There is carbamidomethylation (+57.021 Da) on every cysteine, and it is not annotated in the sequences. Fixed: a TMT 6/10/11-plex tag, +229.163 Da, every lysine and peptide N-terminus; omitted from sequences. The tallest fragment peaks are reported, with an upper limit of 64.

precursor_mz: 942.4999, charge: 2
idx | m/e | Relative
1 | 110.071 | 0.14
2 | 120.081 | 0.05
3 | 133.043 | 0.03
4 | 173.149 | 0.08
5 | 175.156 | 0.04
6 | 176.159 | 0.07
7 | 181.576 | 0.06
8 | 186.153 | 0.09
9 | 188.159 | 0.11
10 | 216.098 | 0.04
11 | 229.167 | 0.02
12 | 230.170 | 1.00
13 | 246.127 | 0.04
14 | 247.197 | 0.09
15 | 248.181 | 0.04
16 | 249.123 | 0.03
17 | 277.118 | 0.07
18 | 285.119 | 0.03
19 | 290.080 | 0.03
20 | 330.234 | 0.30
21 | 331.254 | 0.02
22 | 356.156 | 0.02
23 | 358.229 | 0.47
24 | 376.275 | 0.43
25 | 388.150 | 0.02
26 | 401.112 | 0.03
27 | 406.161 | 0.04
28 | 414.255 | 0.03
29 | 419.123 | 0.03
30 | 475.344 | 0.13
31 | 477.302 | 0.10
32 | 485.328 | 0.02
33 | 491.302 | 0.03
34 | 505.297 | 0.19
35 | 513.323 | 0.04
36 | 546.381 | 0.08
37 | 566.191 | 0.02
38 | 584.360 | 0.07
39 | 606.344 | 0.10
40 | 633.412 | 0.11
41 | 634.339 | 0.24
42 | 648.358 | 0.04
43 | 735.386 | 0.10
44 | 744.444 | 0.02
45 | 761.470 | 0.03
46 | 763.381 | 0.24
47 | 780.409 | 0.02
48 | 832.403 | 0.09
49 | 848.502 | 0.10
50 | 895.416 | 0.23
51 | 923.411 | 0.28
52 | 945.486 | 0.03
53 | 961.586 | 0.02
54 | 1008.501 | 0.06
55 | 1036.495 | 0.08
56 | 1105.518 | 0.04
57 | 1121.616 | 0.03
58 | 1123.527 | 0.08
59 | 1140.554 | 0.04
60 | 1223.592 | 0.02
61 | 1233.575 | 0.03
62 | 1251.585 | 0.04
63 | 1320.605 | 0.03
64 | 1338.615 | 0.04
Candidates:
1) QFEECISQSAVK (0.99)
Monoisotopic mass: 1882.9864 Da
Intensity explained: 80%
Protein's organism: Mus musculus
Marked peaks:
mz,ion
120.081,immonium F
133.043,immonium C(cam)
216.098,int(SQ)
230.170,intact tag
249.123,int(FE-CO)
277.118,int(FE)
290.080,int(EC)
330.234,a1
358.229,b1
376.275,y1
388.150,int(FEE-H2O)
401.112,int(EEC-H2O)
406.161,int(FEE)
419.123,int(EEC)
475.344,y2
477.302,a2
505.297,b2
546.381,y3
566.191,int(FEEC)
606.344,a3
633.412,y4
634.339,b3
735.386,a4
744.444,y5-NH3
761.470,y5
763.381,b4
848.502,y6
895.416,a5
923.411,b5
961.586,y7
1008.501,a6
1036.495,b6
1105.518,b7-H2O
1121.616,y8
1123.527,b7
1223.592,a8
1233.575,b8-H2O
1251.585,b8
1320.605,b9-H2O
1338.615,b9

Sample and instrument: The biological source of the sample is Mus musculus. Recorded for this sample: strain: C57BL/6J background; material: hippocampus; time: postnatal day 20; extract: total proteome (phospho-enrichment flow-through), high-pH reversed-phase fraction; tmt mix: 5 control and 5 Ndr1/2 double knockout hippocampi; fraction: high-pH fraction 4. Enzyme: trypsin. These are HCD spectra acquired on Orbitrap Eclipse.